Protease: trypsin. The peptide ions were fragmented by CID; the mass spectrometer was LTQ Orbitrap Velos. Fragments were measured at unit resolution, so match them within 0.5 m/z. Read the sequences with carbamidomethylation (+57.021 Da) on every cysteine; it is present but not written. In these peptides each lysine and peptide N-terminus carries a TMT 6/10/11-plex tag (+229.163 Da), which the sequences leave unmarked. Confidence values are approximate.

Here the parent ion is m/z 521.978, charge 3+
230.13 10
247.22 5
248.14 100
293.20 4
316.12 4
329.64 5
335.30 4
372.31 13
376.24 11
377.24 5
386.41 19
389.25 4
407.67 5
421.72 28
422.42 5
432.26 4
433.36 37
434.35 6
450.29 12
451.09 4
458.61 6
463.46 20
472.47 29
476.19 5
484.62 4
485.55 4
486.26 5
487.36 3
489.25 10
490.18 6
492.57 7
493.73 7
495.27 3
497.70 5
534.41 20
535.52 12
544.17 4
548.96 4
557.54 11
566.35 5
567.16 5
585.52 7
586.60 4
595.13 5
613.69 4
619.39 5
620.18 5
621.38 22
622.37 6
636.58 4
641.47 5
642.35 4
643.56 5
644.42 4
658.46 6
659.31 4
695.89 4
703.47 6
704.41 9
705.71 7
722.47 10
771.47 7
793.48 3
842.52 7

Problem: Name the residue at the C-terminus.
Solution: K, lysine.

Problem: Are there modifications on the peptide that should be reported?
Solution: No modification to report.

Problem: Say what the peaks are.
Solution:
376.24 y1
386.41 b6^2 or b1
421.72 b7^2
433.36 y2
434.35 y2 isotope
463.46 b8-H2O^2
472.47 b8^2
489.25 y8^2
534.41 y3
557.54 b10-H2O^2
566.35 b10^2
621.38 y4
622.37 y4 isotope
658.46 b5
704.41 y5-H2O
722.47 y5
771.47 b6
793.48 y6
842.52 b7

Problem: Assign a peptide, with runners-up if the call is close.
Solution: RGSGAIATSTGK
Confidence: firm

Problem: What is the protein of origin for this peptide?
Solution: RNA helicase (PCAL00307_LOCUS9199, A0A7S4E6S7), residues 575 to 586; it is shared, with other genes numbering 1.

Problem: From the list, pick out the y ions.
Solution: y1, y2, y3, y4, y5, y6 and y8.

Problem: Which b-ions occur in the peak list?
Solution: b5, b6, b7, b8 and b10.